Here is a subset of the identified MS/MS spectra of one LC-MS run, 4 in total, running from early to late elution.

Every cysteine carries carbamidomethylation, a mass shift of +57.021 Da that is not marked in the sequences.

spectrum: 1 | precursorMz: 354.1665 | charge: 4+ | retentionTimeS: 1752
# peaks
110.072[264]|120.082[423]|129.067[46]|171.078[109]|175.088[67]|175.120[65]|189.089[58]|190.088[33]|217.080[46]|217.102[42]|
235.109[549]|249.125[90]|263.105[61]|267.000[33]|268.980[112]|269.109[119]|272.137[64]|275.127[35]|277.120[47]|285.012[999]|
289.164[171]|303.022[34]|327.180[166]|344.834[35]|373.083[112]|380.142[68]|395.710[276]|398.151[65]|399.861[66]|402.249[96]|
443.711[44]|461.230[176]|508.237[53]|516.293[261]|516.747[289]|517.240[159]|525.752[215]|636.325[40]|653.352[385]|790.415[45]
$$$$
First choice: TDFEMHHNINR (near certain, 99%)
PTMs: none | Cleavages seen: 9 of 10 | Taxon: Homo sapiens | Neutral mass: 1412.637 Da | Order not fixed by the main ion series: T1-D2
Annotation: 175.120 (y1), 289.164 (y2), 402.249 (y3), 516.293 (y4), 653.352 (y5), 327.180 (y5(2+)), 790.415 (y6), 395.710 (y6(2+)), 461.230 (y7(2+)), 525.752 (y8(2+)), 399.861 (y9(3+)), 217.080 (b2), 272.137 (y2-NH3), 636.325 (y5-NH3), 516.747 (y8-H2O(2+)), 517.240 (y8-NH3(2+)), 189.089 (a2), 235.109 (internal DF-CO), 249.125 (internal FE-CO), 263.105 (internal DF), 269.109 (internal MH), 275.127 (internal HH), 277.120 (internal FE), 380.142 (internal EMH-H2O), 398.151 (internal EMH), 110.072 (H immonium), 120.082 (F immonium)

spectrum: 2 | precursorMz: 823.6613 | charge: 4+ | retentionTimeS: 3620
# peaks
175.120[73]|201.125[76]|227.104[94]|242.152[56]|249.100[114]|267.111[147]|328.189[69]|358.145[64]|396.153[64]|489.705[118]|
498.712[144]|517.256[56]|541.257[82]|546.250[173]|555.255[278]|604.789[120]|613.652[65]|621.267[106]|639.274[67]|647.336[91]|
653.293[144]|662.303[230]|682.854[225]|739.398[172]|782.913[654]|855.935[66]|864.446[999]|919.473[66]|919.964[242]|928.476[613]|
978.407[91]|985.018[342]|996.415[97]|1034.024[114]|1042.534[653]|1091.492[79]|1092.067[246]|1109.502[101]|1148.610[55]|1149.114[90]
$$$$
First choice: EHEKDPEMLVDLQYSLANSYASTPELRR (near certain, 99%)
PTMs: none | Cleavages seen: 14 of 27 | Taxon: Homo sapiens | Neutral mass: 3290.616 Da | Order not fixed by the main ion series: E1-H2, K4-D5, P6-M8, N18-R27
Annotation: 175.120 (y1), 647.336 (y11(2+)), 682.854 (y12(2+)), 739.398 (y13(2+)), 782.913 (y14(2+)), 864.446 (y15(2+)), 928.476 (y16(2+)), 985.018 (y17(2+)), 1042.534 (y18(2+)), 1092.067 (y19(2+)), 1148.610 (y20(2+)), 267.111 (b2), 396.153 (b3), 639.274 (b5), 996.415 (b8), 498.712 (b8(2+)), 1109.502 (b9), 555.255 (b9(2+)), 604.789 (b10(2+)), 662.303 (b11(2+)), 855.935 (y15-NH3(2+)), 919.473 (y16-H2O(2+)), 919.964 (y16-NH3(2+)), 1034.024 (y18-NH3(2+)), 249.100 (b2-H2O), 621.267 (b5-H2O), 978.407 (b8-H2O), 489.705 (b8-H2O(2+)), 1091.492 (b9-H2O), 546.250 (b9-H2O(2+)), 653.293 (b11-H2O(2+)), 201.125 (internal SL), 227.104 (internal PE), 242.152 (internal LQ), 328.189 (internal LVD), 358.145 (internal PEM), 1149.114 (y20(2+)+i)

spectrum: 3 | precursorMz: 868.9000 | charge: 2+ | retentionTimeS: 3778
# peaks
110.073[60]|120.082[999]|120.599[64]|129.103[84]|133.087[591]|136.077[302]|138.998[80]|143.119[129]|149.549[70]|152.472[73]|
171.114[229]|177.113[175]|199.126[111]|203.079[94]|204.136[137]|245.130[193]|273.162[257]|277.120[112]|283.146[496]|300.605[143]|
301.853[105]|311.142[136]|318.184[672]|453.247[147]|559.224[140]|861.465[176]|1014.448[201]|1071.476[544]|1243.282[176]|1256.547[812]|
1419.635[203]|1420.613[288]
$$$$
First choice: VAFYGQGFFEEEEGK (very likely, 90%)
PTMs: none | Cleavages seen: 6 of 14 | Taxon: Homo sapiens | Neutral mass: 1735.785 Da | Order not fixed by the main ion series: V1-A2, G5-Q6, F8-E13, G14-K15
Annotation: 204.136 (y2), 1014.448 (y8), 1071.476 (y9), 1256.547 (y11), 171.114 (b2), 318.184 (b3), 129.103 (y1-H2O), 143.119 (a2), 277.120 (internal FE), 283.146 (internal FY-CO), 311.142 (internal FY), 120.082 (F immonium), 136.077 (Y immonium)

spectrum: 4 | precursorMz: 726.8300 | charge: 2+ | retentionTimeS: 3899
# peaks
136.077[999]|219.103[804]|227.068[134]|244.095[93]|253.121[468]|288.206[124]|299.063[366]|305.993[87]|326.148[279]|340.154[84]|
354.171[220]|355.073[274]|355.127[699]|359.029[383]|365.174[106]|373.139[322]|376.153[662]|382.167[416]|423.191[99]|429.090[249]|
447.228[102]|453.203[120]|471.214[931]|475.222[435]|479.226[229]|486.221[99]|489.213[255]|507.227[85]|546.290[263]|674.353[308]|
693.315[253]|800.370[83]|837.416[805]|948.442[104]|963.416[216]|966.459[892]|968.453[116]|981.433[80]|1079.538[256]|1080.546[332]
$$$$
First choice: EDQLEYQEELR selected as M+1 (very likely, 90%)
PTMs: none | Cleavages seen: 6 of 10 | Taxon: Homo sapiens | Neutral mass: 1451.645 Da (M+1 peak) | Order not fixed by the main ion series: E1-Q3, L10-R11
Annotation: 288.206 (y2), 546.290 (y4), 674.353 (y5), 837.416 (y6), 966.459 (y7), 1079.538 (y8), 373.139 (b3), 486.221 (b4), 948.442 (y7-H2O), 475.222 (y7-NH3(2+)), 227.068 (b2-H2O), 355.127 (b3-H2O), 244.095 (internal DQ), 136.077 (Y immonium), 1080.546 (y8+i)

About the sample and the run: The specimen is from Homo sapiens. Proteins were subjected to digestion with trypsin. The data were collected using HCD fragmentation.